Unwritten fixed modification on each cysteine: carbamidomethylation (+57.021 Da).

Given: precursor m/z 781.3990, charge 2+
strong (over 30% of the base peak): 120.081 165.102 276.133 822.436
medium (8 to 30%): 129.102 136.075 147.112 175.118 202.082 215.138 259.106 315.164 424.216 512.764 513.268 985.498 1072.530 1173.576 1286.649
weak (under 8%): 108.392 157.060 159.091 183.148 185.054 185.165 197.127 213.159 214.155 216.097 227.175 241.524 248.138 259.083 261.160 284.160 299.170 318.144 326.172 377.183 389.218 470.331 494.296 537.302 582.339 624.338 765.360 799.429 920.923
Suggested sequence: FQITSYPTSINYK
Chance of being right: 99%
Could also be: none close
Theoretical neutral mass: 1560.7824 Da
Precursor error: +0.7 ppm
Explained intensity: 72%
Cleavages seen: 9 of 12
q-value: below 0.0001
Precursor neutral mass: 1560.783 Da
Order taken from the database: F1-Q2, P7-T8, N11-Y12
Assignments:
147.112  y1 +K
424.216  y3 +NY
537.302  y4 +I
624.338  y5 +S
822.436  y7 +PT
985.498  y8 +Y
1072.530  y9 +S
1173.576  y10 +T
1286.649  y11 +I
276.133  b2 +FQ
389.218  b3 +I
129.102  y1-H2O
259.106  b2-NH3
248.138  a2
197.127  internal-IT-H2O
215.138  internal-IT
315.164  internal-SIN
513.268  internal-PTSIN
120.081  imm(F)
136.075  imm(Y)

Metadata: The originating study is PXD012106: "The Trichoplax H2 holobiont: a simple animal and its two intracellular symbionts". The specimen is from Trichoplax sp. H2. Conditions of this sample: material: whole animals. Enzyme: trypsin. Instrument: Q Exactive, HCD.